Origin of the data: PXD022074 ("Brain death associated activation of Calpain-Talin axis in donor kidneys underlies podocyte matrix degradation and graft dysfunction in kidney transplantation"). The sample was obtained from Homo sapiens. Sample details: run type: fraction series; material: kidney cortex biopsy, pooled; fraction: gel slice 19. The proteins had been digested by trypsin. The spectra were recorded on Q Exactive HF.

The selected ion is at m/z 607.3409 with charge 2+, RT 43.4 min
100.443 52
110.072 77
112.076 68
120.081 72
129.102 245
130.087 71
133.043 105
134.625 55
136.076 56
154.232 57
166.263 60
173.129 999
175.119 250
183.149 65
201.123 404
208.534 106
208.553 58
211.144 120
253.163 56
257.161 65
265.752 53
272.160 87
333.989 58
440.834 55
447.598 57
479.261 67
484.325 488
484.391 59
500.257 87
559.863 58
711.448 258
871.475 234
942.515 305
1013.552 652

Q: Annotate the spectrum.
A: y1 (175.119); y4 (484.325); y6 (711.448); y7 (871.475); y8 (942.515); y9 (1013.552); b2 (201.123); b3 (272.160); y2-NH3 (257.161); a2 (173.129); internal LP-CO (183.149); internal LP (211.144); imm C(cam) (133.043)

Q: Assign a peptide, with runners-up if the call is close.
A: TVAAC[Carbamidomethyl]NLPIVR
ID confidence: 99%